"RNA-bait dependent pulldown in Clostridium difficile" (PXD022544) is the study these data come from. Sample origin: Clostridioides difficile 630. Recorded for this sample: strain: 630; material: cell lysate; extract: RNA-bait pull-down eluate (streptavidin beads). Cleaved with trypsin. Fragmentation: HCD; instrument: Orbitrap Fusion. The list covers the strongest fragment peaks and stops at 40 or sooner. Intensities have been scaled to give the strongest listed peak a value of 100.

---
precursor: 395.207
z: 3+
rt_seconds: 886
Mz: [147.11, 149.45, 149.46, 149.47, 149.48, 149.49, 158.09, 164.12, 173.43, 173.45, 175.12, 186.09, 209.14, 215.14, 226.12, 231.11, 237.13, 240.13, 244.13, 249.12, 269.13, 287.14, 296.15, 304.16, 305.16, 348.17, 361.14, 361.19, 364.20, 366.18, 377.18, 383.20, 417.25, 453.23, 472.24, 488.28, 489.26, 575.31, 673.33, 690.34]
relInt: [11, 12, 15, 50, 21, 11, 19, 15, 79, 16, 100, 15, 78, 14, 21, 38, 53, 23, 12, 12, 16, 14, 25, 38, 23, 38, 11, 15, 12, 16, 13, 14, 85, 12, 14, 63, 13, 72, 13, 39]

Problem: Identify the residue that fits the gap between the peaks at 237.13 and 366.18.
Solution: Between the peaks lies a gap of 129.05, matching glutamate (E), for which the residue mass is 129.04.

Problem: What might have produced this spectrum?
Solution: {"HVEKDSALER": "99%"}

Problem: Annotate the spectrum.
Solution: y1 at 175.12, y2 at 304.16, y3 at 417.25, y4 at 488.28, y5 at 575.31, y6 at 690.34, b2 at 237.13, b3 at 366.18, b5²⁺ at 305.16, y1-NH3 at 158.09, y2-NH3 at 287.14, b3-H2O at 348.17, b5-H2O²⁺ at 296.15, a2 at 209.14, int. VEKD at 472.24

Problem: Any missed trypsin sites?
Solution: Uncut after K4; total 1.

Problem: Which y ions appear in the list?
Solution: y1, y2, y3, y4, y5 and y6.